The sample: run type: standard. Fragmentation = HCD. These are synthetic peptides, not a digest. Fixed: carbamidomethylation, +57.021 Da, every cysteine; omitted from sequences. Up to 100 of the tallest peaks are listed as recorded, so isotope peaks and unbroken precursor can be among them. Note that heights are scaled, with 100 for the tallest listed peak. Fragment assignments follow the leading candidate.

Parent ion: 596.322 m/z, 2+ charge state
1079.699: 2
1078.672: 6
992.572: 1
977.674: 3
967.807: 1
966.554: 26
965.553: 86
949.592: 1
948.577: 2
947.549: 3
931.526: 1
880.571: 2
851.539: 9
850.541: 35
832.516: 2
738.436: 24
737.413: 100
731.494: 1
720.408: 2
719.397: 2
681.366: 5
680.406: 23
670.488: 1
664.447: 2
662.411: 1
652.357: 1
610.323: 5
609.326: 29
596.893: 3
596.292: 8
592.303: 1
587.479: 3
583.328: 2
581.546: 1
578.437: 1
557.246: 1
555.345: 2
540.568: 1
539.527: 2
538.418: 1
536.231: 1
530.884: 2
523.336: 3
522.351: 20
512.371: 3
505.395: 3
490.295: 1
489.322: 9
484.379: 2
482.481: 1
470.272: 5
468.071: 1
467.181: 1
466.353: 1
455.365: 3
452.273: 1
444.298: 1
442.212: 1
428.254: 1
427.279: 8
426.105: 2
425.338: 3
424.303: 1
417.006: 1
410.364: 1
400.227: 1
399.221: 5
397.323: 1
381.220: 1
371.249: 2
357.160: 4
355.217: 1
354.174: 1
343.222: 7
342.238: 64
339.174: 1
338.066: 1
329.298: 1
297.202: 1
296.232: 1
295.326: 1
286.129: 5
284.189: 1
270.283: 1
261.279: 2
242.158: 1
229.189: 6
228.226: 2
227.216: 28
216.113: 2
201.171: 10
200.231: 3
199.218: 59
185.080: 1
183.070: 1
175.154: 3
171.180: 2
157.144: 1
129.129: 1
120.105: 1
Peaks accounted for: 652.36 = b7-H2O
Top hit: LLDLGASPSYR
Confidence in the match: 60%